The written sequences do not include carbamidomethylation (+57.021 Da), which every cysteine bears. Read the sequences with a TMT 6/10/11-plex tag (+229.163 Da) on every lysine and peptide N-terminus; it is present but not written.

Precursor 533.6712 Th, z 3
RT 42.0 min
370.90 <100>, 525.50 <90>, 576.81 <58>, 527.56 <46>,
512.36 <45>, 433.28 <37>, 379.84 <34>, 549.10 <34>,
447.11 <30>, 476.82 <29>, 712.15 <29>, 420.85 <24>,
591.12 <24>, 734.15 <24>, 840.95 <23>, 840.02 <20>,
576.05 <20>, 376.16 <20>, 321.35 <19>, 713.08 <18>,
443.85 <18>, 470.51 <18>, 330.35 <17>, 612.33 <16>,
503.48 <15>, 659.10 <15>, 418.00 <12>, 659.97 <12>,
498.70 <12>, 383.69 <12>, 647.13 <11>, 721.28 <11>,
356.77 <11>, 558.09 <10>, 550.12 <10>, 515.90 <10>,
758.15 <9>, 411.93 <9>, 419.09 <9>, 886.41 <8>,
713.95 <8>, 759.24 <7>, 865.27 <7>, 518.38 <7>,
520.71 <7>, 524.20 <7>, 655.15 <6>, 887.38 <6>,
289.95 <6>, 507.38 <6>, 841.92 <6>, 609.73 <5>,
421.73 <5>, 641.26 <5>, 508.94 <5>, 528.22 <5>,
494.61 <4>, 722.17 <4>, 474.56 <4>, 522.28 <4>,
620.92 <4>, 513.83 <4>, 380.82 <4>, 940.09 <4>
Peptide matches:
1. RGLPLVSAEAK [near certain]
Matched intensity: 34% | Backbone bonds with an ion: 7 of 10 | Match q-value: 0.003
Fragment assignments:
376.16	y(1)
447.11	y(2)
576.05	y(3)
647.13	y(4)
734.15	y(5)
522.28	y(8)++
383.69	b(5)++
865.27	b(6)
433.28	b(6)++
476.82	b(7)++
512.36	b(8)++
576.81	b(9)++
612.33	b(10)++
558.09	y(3)-H2O
528.22	a(3)
527.56	precursor-H2O+++

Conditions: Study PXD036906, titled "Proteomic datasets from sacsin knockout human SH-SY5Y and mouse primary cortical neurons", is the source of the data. The sample was taken from Mus musculus. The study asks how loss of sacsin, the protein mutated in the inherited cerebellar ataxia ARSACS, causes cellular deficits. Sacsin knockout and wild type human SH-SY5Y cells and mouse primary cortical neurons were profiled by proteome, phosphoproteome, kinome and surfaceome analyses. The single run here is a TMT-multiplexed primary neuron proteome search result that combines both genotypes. Protein digestion was performed with trypsin. Fragment ions were generated by CID. Fragment m/z values are accurate only to about 0.5.